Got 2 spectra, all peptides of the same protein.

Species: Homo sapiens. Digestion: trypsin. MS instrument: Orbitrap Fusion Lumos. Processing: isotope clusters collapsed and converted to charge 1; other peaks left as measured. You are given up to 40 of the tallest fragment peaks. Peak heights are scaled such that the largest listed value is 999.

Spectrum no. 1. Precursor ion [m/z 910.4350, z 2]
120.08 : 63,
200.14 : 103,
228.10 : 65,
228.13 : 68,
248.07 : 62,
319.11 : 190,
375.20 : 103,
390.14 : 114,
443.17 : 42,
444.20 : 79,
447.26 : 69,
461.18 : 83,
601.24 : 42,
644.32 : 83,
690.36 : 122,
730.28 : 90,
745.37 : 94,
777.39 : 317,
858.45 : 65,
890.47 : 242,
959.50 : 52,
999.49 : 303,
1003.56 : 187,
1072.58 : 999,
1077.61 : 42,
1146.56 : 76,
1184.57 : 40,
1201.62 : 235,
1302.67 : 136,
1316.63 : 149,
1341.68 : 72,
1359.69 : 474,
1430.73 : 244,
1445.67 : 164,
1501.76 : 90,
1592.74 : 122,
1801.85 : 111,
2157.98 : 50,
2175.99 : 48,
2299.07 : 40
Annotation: y3 444.20 | y5 644.32 | y6 745.37 | y7 858.45 | y8 959.50 | y11 1316.63 | y12 1445.67 | y13 1592.74 | b2 228.13 | b3 375.20 | y10-NH3 1184.57 | a2 200.14 | imm(F) 120.08
First choice: NLFEDQNTLTSIC[Carbamidomethyl]EK[Label:13C(6)15N(2)]
Certainty: firm

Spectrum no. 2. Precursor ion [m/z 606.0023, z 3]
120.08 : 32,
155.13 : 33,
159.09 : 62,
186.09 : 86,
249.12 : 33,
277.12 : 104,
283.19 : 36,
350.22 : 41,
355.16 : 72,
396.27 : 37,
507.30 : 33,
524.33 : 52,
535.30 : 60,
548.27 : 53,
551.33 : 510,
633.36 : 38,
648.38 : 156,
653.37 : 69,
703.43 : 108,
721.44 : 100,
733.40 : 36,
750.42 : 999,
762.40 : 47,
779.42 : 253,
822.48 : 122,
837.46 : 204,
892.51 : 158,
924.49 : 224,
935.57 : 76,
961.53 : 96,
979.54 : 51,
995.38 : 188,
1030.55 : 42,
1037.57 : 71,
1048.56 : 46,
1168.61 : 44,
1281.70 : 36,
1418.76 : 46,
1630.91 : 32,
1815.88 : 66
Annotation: y1 155.13 | y2 283.19 | y3 396.27 | y4 524.33 | y5 653.37 | y6 750.42 | y7 837.46 | y8 924.49 | y9 1037.57 | y10 1168.61 | y11 1281.70 | y12 1418.76 | y14 1630.91 | b2 186.09 | b5 535.30 | b6 648.38 | b7 779.42 | b8 892.51 | b9 979.54 | y4-NH3 507.30 | y6-NH3 733.40 | b7-NH3 762.40 | b9-H2O 961.53 | b10-H2O 1048.56 | int. IVH 350.22 | int. PEQ 355.16
First choice: ANIVHLMLSSPEQIQK[Label:13C(6)15N(2)]
Certainty: firm

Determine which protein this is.
Exportin-2 (CSE1L, P55060).

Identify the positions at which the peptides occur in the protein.
ANIVHLMLSSPEQIQK (94-109), NLFEDQNTLTSICEK (332-346).

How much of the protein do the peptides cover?
3% coverage, from 31 of 971 residues.